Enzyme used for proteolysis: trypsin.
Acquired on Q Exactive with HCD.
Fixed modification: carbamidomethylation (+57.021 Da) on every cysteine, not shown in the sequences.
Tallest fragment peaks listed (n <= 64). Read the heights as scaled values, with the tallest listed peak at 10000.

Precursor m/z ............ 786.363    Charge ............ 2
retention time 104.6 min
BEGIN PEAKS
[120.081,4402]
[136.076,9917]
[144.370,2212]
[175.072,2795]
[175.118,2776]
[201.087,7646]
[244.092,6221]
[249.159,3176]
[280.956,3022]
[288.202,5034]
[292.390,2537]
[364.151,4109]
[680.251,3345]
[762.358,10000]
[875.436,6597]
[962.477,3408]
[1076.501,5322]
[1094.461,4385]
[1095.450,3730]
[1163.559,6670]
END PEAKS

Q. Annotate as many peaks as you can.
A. 762.358 [y6]; 1163.559 [y10]; 875.436 [y7]; 244.092 [b3-H2O]; 1076.501 [y9]; 288.202 [y2]; 120.081 [Imm-F]; 962.477 [y8]; 680.251 [b7-NH3]; 175.072 [b2]; 175.118 [y1]

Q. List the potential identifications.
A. {"SSSFSNSISEEEIR": "high"}

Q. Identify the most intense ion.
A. The signal at m/z 762.358 corresponds to y6, namely the last 6 residues (SEEEIR), charge 1+.

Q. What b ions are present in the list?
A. b2.